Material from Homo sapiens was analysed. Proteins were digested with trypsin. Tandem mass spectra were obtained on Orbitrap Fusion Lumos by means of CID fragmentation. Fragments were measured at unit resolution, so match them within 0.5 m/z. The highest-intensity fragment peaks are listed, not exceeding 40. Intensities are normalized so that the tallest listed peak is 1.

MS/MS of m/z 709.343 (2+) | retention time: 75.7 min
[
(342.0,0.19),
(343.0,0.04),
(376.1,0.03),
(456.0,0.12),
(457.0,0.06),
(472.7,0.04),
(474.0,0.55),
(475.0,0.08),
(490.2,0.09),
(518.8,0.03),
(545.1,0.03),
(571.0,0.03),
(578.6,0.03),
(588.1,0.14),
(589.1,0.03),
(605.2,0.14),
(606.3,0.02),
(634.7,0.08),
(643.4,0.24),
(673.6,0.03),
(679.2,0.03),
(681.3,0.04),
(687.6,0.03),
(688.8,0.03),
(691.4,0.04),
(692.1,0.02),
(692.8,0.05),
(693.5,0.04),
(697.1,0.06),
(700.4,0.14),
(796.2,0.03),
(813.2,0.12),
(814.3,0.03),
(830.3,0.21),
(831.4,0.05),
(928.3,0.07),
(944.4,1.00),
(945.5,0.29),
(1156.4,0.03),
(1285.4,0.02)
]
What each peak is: [(474.0, "y4"), (588.1, "y5"), (813.2, "y7"), (928.3, "y8"), (490.2, "b2"), (605.2, "b3"), (830.3, "b5"), (944.4, "b6"), (1156.4, "b8"), (1285.4, "b9"), (456.0, "y4-H2O"), (571.0, "y5-NH3"), (796.2, "y7-NH3"), (700.4, "parent-H2O++"), (475.0, "y4 iso1"), (589.1, "y5 iso1"), (606.3, "b3 iso1"), (814.3, "y7 iso1"), (831.4, "b5 iso1"), (945.5, "b6 iso1")]
Candidate peptides: {"[TMT6plex]-IFDPQNPDEN": "very strong, 99%"}
PTMs: a TMT 6/10/11-plex tag on the N-terminus
Elemental formula: C59[13C]4H93N14[15N]O22
Calculated monoisotopic mass: 1416.6724 Da
Cleavages seen: 6 of 9
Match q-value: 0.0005
Source protein: Crk-like protein (CRKL, P46109)
Species: Homo sapiens
Specificity: one end was not made by the enzyme